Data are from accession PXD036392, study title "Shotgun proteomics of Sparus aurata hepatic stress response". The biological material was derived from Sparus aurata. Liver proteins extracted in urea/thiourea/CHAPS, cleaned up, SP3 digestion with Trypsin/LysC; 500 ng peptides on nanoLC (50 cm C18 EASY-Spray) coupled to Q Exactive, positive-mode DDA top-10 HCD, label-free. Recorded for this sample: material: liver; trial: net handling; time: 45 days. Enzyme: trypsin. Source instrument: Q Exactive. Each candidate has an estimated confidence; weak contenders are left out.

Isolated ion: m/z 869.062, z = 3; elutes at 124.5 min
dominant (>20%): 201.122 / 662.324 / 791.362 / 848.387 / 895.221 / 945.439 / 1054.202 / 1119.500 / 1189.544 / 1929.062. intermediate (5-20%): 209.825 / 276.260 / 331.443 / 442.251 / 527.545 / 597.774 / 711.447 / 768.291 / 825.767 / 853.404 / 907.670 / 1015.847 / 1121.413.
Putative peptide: EVPGLGFDHNFC(cam)LSSPGEAWTER, 0.60; or something else, 0.40
Neutral mass: 2604.164 Da
What each peak is: y5+ 662.32; y6+ 791.36; y7+ 848.39; y8+ 945.44; y10+ 1119.50; a2+ 201.12